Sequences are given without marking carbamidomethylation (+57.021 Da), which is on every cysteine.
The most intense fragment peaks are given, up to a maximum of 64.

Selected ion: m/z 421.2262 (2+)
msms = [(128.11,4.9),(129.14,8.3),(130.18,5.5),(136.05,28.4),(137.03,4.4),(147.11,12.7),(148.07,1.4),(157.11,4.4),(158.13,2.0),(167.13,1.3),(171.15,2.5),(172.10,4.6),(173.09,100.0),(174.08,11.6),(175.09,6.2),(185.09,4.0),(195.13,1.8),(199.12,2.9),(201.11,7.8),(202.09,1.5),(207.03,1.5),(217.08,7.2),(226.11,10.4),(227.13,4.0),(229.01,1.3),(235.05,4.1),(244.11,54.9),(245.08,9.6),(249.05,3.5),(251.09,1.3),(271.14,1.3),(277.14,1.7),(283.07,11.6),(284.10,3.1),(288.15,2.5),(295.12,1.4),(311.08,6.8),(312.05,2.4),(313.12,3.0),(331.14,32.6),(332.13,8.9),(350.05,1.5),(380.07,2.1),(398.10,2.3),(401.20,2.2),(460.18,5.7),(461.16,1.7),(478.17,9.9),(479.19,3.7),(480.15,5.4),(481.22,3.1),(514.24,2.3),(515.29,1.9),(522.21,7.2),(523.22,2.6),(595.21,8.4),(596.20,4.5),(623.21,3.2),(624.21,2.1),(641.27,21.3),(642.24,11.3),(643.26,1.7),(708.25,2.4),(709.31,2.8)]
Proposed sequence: SLYFSPK
Reliability: 0.99
Could also be: none
Mods: none; Calculated mass: 840.4382 Da; Share of listed intensity explained: 63%; Cleavages seen: 5 of 6; Species: Trichodesmium erythraeum; Measured neutral mass: 840.438 Da; Residues the ladder does not order: S1-L2
Fragment matches:
129.14 y1-H2O
136.05 Y immonium
147.11 y1
173.09 a2
201.11 b2
226.11 y2-H2O
244.11 y2
313.12 y3-H2O
331.14 y3
460.18 y4-H2O
478.17 y4
479.19 y4 13C
623.21 y5-H2O
641.27 y5
642.24 y5 13C

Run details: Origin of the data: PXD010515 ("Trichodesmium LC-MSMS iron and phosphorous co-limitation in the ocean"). Sample origin: Trichodesmium erythraeum IMS101. The sample: strain: IMS101. Proteins were proteolysed with trypsin. Data acquired on Orbitrap Fusion. Fragment masses are of low resolution, good to about 0.5 m/z.